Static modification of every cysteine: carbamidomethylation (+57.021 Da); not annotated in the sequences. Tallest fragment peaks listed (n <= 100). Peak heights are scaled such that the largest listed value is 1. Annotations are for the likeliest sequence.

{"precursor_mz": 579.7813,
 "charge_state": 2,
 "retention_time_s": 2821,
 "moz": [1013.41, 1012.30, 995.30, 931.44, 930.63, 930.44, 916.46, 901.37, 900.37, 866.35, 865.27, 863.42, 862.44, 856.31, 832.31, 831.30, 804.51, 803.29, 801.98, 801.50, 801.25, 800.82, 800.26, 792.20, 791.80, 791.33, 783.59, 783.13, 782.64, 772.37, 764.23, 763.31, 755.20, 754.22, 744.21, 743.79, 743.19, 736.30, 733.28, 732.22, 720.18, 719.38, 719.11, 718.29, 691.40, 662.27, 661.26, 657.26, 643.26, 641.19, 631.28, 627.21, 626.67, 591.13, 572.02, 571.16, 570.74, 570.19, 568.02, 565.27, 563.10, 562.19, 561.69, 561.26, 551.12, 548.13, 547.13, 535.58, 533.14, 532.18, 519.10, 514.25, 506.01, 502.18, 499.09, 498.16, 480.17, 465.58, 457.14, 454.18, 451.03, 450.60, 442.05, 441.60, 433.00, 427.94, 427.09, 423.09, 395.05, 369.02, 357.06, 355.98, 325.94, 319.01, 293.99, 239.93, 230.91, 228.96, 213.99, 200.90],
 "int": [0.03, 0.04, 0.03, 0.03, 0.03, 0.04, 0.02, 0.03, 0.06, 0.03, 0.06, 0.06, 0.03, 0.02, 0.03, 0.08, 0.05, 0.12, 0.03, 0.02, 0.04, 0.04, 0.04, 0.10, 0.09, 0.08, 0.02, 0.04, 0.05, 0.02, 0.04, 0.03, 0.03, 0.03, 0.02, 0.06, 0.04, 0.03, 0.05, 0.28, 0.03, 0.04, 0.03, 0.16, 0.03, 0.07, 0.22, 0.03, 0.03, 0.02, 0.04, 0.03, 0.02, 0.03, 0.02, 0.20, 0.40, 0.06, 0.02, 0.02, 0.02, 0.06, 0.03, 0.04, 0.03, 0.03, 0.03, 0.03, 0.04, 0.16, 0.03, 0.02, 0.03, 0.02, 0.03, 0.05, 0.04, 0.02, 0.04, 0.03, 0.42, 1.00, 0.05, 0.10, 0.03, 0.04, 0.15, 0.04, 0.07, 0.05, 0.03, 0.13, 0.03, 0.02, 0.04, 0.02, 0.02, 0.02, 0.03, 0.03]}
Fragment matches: 293.99 is y2, 355.98 is b3, 357.06 is b3 13C, 395.05 is y3, 427.09 is b4, 427.94 is b4 13C, 441.60 is y8-H2O++, 450.60 is y8++, 480.17 is b5-H2O, 498.16 is b5, 532.18 is y4, 533.14 is y4 13C, 570.74 is precursor-H2O++, 627.21 is b6, 643.26 is y5-H2O, 661.26 is y5, 662.27 is y5 13C, 732.22 is y6, 733.28 is y6 13C, 764.23 is b7, 803.29 is y7, 865.27 is b8, 866.35 is b8 13C, 900.37 is y8, 901.37 is y8 13C, 995.30 is b9-NH3, 1012.30 is b9, 1013.41 is b9 13C
Candidate peptides:
1. (pyro)-QFPAAEHTFK (very strong, 99%)
Elemental formula: C55H75N13O15
Monoisotopic mass: 1157.5506 Da
Mass error: -2.2 ppm
Matched intensity: 51%
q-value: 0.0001
Measured neutral mass: 1157.548 Da

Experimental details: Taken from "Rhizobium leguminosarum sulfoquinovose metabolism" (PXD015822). Species sampled: Rhizobium cf. leguminosarum. Sample details: material: whole cell lysate; treatment: sulfoquinovose. Peptides were generated by digestion with trypsin. The spectra come from LTQ Orbitrap Elite, and fragmentation was by CID. Expect fragment mass errors of up to 0.5 m/z.